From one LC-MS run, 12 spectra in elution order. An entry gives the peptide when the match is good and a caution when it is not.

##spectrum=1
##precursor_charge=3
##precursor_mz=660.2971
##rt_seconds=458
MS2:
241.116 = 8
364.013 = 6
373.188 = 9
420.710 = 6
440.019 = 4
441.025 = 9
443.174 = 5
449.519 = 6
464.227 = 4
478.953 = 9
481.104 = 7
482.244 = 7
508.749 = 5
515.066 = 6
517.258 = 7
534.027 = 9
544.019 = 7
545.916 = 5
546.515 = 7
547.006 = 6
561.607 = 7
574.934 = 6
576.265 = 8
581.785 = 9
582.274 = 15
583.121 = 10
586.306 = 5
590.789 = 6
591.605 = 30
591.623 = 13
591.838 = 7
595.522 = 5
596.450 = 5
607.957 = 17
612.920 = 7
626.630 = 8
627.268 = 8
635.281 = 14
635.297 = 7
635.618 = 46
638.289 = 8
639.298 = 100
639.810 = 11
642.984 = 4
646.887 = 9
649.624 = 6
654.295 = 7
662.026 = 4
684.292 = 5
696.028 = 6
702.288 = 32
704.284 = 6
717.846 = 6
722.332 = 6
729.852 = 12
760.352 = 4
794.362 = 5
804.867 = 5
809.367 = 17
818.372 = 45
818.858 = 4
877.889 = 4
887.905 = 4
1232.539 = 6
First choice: ARERFSQSAEDPSSSHMG (possible)
What each peak is:
702.288 → y7
517.258 → b9^2
581.785 → b10^2
639.298 → b11^2
818.372 → b15^2
508.749 → b9-NH3^2
722.332 → b13-H2O^2
809.367 → b15-H2O^2
877.889 → b16-H2O^2
654.295 → precursor-H2O^3
443.174 → int. SSHM

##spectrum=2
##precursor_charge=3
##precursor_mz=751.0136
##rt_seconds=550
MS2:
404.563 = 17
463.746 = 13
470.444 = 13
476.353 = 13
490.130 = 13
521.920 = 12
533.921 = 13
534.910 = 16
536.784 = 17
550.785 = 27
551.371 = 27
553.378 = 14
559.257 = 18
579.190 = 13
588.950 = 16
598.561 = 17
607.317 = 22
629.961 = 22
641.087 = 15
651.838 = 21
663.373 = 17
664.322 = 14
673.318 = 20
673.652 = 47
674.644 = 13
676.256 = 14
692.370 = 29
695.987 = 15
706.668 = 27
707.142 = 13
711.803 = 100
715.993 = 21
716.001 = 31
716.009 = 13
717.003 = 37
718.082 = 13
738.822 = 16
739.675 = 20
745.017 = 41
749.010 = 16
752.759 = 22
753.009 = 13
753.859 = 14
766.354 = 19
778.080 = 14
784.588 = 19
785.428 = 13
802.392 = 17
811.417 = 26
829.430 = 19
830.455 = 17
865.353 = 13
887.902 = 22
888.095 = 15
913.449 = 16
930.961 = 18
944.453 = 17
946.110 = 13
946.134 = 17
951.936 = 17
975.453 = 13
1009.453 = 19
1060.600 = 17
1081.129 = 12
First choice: SNFKSKHPSSISSESFHEES (probable)
Calculated monoisotopic mass: 2250.0189 Da
What each peak is:
711.803 → y13^2
887.902 → y16^2
951.936 → y17^2
692.370 → b6
829.430 → b7
463.746 → b8^2
550.785 → b10^2
607.317 → b11^2
802.392 → b15^2
944.453 → b17^2
811.417 → b7-H2O
745.017 → precursor-H2O^3

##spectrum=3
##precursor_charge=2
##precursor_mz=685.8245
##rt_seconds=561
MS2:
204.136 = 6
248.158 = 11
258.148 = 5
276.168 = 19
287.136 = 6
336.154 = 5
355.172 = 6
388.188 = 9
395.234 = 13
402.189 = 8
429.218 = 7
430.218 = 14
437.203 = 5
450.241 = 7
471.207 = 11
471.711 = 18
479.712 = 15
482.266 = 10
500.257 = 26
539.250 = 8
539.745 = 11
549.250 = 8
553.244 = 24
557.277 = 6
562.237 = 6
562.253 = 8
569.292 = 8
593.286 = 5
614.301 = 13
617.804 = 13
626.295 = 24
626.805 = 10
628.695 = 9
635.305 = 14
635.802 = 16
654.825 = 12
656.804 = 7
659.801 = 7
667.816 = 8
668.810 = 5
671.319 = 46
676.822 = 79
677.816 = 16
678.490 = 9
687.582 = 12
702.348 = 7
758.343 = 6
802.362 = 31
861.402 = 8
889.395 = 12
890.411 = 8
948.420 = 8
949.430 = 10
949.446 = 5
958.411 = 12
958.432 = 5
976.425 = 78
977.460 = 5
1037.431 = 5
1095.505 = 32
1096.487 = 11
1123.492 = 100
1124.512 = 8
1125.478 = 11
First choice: RGSQAGGGMSSFKT (confident)
Calculated monoisotopic mass: 1369.6408 Da
What each peak is:
248.158 → y2
395.234 → y3
482.266 → y4
569.292 → y5
429.218 → b4
500.257 → b5
557.277 → b6
614.301 → b7
671.319 → b8
802.362 → b9
889.395 → b10
976.425 → b11
1123.492 → b12
562.253 → b12^2
626.295 → b13^2
958.411 → b11-H2O
479.712 → b11-H2O^2
553.244 → b12-H2O^2
861.402 → a10
1095.505 → a12
676.822 → precursor-H2O^2
276.168 → int. FK
287.136 → int. SQA

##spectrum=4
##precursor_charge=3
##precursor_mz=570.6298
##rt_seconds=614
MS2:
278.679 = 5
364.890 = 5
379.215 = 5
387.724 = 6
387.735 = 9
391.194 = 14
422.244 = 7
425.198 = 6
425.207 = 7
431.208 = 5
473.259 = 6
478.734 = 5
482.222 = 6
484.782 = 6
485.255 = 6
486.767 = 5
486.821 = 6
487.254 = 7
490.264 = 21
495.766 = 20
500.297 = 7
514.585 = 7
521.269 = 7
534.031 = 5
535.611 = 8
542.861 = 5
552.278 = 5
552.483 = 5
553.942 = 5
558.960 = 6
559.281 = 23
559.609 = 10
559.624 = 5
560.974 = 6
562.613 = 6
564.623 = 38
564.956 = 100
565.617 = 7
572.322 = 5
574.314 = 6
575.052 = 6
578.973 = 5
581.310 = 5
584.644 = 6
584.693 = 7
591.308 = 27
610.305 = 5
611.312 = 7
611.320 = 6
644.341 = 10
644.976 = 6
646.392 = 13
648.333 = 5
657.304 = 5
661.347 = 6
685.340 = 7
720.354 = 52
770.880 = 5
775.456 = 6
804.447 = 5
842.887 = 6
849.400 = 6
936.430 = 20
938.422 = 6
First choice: KEKFLQSEETVRES (confident)
Calculated monoisotopic mass: 1708.8632 Da
What each peak is:
391.194 → y3
490.264 → y4
591.308 → y5
720.354 → y6
849.400 → y7
425.198 → y7^2
936.430 → y8
646.392 → b5
387.724 → b6^2
495.766 → b8^2
379.215 → b6-NH3^2
422.244 → b7-H2O^2
486.767 → b8-H2O^2
487.254 → b8-NH3^2
564.623 → precursor-H2O^3
564.956 → precursor-NH3^3

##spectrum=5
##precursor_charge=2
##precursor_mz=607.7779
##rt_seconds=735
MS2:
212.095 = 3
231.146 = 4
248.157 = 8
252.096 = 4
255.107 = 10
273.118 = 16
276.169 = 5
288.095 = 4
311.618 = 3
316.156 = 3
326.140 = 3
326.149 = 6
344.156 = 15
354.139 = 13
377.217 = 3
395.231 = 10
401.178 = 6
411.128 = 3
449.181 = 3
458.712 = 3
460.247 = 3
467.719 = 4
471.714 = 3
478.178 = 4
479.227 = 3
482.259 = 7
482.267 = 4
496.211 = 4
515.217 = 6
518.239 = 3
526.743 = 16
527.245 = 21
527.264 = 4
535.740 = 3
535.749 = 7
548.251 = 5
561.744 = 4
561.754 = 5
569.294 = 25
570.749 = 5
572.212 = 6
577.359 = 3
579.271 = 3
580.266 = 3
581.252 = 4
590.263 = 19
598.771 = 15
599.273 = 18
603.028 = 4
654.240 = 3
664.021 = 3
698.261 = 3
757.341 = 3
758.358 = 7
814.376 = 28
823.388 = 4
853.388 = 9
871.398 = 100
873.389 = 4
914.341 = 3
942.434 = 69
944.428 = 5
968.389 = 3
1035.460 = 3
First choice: GSQAGGGMSSFKT (confident)
Calculated monoisotopic mass: 1213.5397 Da
What each peak is:
248.157 → y2
395.231 → y3
482.259 → y4
569.294 → y5
757.341 → y7
814.376 → y8
871.398 → y9
942.434 → y10
471.714 → y10^2
535.749 → y11^2
579.271 → y12^2
273.118 → b3
344.156 → b4
401.178 → b5
515.217 → b7
548.251 → b12^2
377.217 → y3-H2O
853.388 → y9-H2O
526.743 → y11-H2O^2
527.245 → y11-NH3^2
570.749 → y12-NH3^2
255.107 → b3-H2O
326.149 → b4-H2O
598.771 → precursor-H2O^2
599.273 → precursor-NH3^2
276.169 → int. FK

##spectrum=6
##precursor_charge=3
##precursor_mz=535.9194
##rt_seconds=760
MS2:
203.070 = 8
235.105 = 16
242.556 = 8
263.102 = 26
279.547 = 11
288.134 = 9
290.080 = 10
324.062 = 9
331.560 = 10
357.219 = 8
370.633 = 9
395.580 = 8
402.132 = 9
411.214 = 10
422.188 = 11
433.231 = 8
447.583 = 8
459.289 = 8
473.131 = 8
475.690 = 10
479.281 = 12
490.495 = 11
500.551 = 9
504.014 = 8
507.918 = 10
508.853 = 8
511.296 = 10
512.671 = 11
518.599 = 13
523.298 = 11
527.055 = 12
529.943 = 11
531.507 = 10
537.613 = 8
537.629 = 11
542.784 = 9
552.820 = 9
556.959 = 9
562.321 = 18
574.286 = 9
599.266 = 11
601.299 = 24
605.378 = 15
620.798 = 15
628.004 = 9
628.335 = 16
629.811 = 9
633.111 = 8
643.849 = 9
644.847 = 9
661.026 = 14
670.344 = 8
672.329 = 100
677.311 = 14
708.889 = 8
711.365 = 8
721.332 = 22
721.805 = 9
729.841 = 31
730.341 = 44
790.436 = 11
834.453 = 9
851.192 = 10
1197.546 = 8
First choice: FDSGDYNMAKAKMK (probable)
Calculated monoisotopic mass: 1604.7327 Da
What each peak is:
605.378 → y5
542.784 → y9^2
672.329 → y12^2
729.841 → y13^2
263.102 → b2
790.436 → y7-NH3
721.805 → b13-NH3^2
235.105 → a2
730.341 → y13^2 M+1

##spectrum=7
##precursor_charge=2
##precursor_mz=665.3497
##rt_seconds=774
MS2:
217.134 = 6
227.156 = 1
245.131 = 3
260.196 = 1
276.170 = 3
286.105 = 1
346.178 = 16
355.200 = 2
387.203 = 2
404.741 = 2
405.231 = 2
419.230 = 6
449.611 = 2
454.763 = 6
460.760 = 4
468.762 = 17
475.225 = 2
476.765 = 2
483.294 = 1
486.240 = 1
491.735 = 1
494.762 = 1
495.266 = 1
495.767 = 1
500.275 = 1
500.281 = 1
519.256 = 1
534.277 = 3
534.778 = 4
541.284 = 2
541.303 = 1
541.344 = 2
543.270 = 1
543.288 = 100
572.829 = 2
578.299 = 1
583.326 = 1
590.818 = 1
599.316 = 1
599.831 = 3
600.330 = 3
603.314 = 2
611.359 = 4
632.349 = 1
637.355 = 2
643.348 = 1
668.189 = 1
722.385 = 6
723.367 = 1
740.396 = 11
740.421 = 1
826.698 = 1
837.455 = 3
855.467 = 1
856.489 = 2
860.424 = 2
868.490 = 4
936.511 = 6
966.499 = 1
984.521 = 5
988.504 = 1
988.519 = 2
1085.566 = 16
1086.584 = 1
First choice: MIPKEQKEPVM (confident)
Calculated monoisotopic mass: 1328.6832 Da
What each peak is:
346.178 → y3
475.225 → y4
603.314 → y5
860.424 → y7
988.519 → y8
494.762 → y8^2
1085.566 → y9
543.288 → y9^2
599.831 → y10^2
245.131 → b2
599.316 → b5
855.467 → b7
984.521 → b8
541.284 → b9^2
590.818 → b10^2
486.240 → y8-NH3^2
534.277 → y9-H2O^2
534.778 → y9-NH3^2
837.455 → b7-H2O
419.230 → b7-H2O^2
966.499 → b8-H2O
217.134 → a2
355.200 → int. PKE
740.396 → int. PKEQKE
495.266 → y8^2 M+1
495.767 → y8^2 M+2
600.330 → y10^2 M+1

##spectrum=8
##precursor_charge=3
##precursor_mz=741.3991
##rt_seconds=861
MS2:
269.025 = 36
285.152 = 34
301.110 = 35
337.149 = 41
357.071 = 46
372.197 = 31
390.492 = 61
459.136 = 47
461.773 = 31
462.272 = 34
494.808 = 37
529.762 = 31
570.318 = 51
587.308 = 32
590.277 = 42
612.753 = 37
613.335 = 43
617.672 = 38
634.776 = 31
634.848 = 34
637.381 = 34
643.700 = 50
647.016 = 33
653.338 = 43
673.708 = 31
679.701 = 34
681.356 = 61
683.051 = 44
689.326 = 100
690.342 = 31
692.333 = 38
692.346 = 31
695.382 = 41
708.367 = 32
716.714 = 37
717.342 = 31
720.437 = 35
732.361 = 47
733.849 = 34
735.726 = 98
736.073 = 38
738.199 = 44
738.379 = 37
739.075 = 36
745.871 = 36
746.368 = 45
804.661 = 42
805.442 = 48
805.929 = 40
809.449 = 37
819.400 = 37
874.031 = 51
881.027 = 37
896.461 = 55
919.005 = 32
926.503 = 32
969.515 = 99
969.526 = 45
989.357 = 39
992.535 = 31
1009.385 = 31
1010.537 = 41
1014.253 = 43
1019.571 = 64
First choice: GQVSQLKSQESQIKSYGQVK (probable)
Calculated monoisotopic mass: 2221.1703 Da
What each peak is:
681.356 → y6
809.449 → y7
461.773 → y8^2
805.442 → y14^2
969.515 → y17^2
679.701 → y18^3
285.152 → b3
613.335 → b6
896.461 → b16^2
1010.537 → y18-NH3^2
805.929 → b15-H2O^2
735.726 → precursor-NH3^3
462.272 → y8^2 M+1

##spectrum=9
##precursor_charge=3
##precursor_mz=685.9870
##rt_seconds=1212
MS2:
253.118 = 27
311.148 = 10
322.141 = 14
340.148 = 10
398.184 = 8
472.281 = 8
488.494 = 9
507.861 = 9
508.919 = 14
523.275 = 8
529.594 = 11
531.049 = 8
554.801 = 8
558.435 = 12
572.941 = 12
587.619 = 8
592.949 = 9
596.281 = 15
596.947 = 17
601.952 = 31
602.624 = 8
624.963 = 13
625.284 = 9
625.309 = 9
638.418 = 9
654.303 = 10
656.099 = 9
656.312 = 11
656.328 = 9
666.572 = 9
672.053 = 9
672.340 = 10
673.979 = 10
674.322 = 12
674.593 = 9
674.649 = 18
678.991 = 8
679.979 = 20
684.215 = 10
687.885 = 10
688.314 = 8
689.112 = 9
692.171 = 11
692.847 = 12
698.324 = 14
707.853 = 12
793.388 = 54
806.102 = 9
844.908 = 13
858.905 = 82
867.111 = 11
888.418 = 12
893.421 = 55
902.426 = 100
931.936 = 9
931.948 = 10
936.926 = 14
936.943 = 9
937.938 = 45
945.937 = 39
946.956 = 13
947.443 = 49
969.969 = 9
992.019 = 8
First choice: SGGHFGLKMRGSQAGGGMSSF (probable)
Calculated monoisotopic mass: 2054.9415 Da
What each peak is:
253.118 → y2
340.148 → y3
656.312 → b7
672.340 → b13^2
707.853 → b14^2
793.388 → b17^2
858.905 → b18^2
902.426 → b19^2
945.937 → b20^2
322.141 → y3-H2O
947.443 → y19-H2O^2
893.421 → b19-H2O^2
936.926 → b20-H2O^2
679.979 → precursor-H2O^3

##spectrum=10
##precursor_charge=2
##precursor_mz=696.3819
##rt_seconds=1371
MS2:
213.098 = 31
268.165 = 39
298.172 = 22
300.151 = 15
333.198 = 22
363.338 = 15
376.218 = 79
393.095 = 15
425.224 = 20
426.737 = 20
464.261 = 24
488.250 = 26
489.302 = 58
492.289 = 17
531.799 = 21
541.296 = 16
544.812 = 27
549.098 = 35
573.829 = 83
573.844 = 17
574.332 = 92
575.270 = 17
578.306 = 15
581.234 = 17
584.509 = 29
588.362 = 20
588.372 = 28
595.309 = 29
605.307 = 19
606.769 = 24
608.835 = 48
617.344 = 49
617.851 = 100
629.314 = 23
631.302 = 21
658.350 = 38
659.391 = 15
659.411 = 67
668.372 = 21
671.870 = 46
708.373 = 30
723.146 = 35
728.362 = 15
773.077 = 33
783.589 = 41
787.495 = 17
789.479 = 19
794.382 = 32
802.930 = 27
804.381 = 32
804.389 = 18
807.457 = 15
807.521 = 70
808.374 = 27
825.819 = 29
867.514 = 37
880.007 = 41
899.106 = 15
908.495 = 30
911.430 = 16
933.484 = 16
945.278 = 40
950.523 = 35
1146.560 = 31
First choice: SASPVYQAVIKTQ (confident)
Calculated monoisotopic mass: 1390.7456 Da
What each peak is:
376.218 → y3
489.302 → y4
588.372 → y5
659.411 → y6
950.523 → y8
573.829 → y10^2
617.344 → y11^2
804.389 → b8
608.835 → y11-NH3^2
488.250 → int. PVYQ
574.332 → y10^2 M+1

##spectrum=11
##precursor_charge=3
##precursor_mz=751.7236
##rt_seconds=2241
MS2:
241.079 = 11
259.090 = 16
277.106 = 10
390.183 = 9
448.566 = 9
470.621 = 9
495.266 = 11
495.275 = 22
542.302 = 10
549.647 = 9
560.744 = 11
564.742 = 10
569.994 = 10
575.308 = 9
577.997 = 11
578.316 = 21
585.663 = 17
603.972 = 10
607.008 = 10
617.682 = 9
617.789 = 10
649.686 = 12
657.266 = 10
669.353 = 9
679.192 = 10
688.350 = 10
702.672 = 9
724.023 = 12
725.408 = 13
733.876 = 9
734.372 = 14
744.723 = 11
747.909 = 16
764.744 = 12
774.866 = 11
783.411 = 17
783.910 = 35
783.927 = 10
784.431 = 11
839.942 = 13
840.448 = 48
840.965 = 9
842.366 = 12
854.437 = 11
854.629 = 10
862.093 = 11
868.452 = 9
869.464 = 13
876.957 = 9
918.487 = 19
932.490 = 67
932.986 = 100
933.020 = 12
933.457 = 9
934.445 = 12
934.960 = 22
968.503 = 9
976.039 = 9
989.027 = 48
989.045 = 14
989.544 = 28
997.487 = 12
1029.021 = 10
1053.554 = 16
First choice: GVFSSEPRHQLVEVIGQLEE (probable)
Calculated monoisotopic mass: 2252.1437 Da
What each peak is:
277.106 → y2
390.183 → y3
688.350 → y6
997.487 → b9
669.353 → b12^2
733.876 → b13^2
783.411 → b14^2
839.942 → b15^2
868.452 → b16^2
932.490 → b17^2
989.027 → b18^2
1053.554 → b19^2
259.090 → y2-H2O
734.372 → b13^2 M+1
932.986 → b17^2 M+1

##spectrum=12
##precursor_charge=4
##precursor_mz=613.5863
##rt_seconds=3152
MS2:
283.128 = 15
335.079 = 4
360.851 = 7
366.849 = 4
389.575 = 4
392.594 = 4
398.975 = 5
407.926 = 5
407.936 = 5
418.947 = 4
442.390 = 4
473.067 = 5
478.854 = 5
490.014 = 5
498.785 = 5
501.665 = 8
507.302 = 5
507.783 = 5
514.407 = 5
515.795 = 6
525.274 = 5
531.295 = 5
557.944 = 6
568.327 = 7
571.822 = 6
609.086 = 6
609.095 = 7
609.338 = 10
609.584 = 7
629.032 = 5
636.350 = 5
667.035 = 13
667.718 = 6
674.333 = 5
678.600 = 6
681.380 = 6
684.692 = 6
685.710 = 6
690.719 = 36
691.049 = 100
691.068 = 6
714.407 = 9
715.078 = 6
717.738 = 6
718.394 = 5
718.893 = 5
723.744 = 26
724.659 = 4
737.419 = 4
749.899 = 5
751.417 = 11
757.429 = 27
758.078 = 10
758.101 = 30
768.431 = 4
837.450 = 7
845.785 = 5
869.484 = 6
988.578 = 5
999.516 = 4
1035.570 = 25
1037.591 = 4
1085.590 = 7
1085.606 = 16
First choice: EETRGVLKVFLENVIRDAVTY (probable)
Calculated monoisotopic mass: 2450.3169 Da
What each peak is:
283.128 → y2
837.450 → y7
667.035 → b17^3
1035.570 → b18^2
690.719 → b18^3
723.744 → b19^3
757.429 → b20^3
1037.591 → y18-H2O^2
571.822 → b10-NH3^2
749.899 → b13-NH3^2
609.086 → precursor-H2O^4
609.338 → precursor-NH3^4
609.584 → precursor-NH3^4 M+1

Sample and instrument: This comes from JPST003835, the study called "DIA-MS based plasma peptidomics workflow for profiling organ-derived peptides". Derived from Mus musculus. The sample: material: muscle; extract: endogenous peptide extract. The peptides under study were measured in the absence of a protease digestion step. Recorded on timsTOF HT.